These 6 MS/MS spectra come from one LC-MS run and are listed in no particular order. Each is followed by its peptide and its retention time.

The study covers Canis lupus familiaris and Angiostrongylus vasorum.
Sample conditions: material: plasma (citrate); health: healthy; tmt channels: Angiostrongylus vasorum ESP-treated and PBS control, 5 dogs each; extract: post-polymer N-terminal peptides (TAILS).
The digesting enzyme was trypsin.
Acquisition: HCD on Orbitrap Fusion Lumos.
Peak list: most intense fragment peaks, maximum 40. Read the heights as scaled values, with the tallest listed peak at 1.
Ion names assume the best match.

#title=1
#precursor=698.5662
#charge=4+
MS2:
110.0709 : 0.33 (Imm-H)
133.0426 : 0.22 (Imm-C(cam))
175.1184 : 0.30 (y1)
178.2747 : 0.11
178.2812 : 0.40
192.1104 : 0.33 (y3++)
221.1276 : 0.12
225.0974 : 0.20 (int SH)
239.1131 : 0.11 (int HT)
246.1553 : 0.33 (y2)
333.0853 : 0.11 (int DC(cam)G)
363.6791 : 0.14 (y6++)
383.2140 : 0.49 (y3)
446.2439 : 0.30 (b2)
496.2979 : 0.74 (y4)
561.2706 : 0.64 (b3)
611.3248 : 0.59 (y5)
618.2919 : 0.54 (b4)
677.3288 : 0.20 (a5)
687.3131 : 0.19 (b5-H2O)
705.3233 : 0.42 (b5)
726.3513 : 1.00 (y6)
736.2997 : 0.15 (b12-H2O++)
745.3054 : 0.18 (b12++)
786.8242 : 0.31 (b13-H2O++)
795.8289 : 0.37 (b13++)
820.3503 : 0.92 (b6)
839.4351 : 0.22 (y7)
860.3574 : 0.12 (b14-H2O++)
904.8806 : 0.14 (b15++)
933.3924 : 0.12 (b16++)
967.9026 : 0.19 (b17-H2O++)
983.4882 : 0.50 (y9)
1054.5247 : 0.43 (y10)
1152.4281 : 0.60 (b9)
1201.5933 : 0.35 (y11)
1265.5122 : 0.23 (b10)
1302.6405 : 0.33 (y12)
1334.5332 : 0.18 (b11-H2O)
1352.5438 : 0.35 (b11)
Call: (tmt)-SEDGSDC(cam)GDLSHTFAGSLDDLHAR (confident)
RT (min): 73.8

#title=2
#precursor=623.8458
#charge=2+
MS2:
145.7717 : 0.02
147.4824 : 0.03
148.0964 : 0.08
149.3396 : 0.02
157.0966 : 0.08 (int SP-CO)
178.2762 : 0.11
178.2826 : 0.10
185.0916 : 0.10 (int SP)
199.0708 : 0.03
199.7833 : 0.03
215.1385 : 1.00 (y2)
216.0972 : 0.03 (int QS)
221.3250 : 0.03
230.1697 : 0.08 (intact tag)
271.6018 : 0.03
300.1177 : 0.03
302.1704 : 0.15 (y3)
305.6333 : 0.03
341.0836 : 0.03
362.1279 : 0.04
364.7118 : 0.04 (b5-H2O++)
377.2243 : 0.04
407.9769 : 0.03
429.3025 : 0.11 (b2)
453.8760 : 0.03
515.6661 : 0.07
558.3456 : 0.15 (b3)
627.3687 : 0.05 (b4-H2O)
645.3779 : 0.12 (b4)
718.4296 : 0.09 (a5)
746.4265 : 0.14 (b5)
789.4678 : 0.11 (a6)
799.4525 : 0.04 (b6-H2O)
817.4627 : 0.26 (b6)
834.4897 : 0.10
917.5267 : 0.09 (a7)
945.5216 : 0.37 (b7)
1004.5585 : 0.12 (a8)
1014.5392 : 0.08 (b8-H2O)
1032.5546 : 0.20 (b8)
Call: AK(tmt)ESTAQSPV (confident)
RT (min): 30.6

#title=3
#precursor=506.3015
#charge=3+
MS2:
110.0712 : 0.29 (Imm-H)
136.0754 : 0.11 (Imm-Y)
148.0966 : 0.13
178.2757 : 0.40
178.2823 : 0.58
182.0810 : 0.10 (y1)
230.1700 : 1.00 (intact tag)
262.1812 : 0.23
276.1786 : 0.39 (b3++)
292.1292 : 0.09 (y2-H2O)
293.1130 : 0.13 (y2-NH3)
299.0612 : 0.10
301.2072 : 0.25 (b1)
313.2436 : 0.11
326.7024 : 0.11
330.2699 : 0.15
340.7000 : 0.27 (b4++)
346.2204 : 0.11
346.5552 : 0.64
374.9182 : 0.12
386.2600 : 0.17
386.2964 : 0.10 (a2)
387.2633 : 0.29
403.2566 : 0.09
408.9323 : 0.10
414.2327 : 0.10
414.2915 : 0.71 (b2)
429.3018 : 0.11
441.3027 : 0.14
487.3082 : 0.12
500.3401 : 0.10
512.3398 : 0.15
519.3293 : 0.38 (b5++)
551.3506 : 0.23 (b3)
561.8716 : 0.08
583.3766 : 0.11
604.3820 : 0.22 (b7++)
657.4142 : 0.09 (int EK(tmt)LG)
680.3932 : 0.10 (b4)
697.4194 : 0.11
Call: (tmt)-AIHEK(tmt)LGQY (confident)
RT (min): 56.3

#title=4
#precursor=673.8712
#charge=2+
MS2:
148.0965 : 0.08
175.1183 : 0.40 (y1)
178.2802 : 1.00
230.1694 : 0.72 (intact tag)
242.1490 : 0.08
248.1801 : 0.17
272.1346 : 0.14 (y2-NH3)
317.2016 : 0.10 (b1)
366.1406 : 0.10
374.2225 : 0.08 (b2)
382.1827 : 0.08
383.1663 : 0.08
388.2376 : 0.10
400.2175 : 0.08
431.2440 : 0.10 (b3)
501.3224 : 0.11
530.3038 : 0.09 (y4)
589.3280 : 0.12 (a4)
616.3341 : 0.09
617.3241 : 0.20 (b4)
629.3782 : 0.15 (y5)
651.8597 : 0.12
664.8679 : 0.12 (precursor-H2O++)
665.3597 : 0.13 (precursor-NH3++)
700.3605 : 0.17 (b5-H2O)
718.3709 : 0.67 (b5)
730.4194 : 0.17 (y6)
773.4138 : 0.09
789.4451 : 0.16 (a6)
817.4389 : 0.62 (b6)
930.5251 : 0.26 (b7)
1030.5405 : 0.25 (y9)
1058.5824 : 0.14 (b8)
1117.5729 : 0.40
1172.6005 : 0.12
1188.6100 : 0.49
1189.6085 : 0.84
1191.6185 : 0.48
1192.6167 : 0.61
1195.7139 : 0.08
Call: (tmt)-SGGWTVIQNR (confident)
RT (min): 62.9

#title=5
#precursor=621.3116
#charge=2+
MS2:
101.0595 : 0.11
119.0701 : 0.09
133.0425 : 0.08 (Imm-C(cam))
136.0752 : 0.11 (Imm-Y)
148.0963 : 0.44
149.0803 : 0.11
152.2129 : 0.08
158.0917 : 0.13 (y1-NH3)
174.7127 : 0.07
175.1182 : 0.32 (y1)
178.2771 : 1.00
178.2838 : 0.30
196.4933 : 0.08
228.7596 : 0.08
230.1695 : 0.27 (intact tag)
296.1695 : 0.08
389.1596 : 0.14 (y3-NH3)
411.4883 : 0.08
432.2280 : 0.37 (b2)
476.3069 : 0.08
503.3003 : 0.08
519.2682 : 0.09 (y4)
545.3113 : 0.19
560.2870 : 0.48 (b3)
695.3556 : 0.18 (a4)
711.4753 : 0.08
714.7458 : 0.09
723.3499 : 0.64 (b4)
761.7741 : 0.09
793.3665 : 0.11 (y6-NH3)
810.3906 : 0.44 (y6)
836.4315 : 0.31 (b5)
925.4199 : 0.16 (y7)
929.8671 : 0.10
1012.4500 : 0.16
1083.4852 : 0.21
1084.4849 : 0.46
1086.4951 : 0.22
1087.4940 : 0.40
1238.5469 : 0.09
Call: (tmt)-SDQYIC(cam)AR (confident)
RT (min): 40.3

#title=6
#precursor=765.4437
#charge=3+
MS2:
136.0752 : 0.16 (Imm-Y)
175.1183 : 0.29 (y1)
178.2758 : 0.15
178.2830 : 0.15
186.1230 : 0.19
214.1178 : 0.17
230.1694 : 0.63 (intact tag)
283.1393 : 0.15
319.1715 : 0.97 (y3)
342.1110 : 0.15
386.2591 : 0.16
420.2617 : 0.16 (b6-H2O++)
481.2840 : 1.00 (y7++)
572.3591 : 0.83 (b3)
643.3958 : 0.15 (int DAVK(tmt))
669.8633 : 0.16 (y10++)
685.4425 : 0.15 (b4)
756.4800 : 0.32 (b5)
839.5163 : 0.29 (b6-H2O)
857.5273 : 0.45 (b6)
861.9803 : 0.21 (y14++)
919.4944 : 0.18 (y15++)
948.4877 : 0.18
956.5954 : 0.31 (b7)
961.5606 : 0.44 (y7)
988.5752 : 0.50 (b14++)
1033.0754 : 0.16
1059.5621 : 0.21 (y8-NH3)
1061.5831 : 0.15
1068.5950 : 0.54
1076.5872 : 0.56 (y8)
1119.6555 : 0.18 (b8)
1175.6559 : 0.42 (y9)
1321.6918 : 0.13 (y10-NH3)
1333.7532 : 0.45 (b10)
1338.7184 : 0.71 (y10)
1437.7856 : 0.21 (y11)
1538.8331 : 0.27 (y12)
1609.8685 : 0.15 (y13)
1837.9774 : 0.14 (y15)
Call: VK(tmt)DLATVYVDAVK(tmt)DSGR (confident)
RT (min): 80.6